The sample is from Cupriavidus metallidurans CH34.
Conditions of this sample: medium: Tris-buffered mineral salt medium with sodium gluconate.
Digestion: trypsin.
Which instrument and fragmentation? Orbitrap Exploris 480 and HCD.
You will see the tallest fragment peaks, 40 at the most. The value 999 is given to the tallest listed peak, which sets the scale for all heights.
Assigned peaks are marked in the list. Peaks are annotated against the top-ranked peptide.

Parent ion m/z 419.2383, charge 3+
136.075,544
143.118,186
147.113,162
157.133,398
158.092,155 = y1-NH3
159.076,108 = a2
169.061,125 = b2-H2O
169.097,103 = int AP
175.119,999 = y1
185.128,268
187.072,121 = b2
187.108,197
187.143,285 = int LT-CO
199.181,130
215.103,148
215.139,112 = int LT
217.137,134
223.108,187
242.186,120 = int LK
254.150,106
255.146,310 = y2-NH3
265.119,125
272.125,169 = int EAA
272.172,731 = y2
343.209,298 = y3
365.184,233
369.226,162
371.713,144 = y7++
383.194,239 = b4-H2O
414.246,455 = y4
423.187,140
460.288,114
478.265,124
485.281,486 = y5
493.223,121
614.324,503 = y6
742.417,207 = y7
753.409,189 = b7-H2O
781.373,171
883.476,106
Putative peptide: EGLTLKEAAAPR 99%
Modified residues: none | Matched intensity: 61% | Cleavages seen: 8 of 11 | Observed mass: 1254.693 Da | Residues the ladder does not order: E1-G2, L3-L5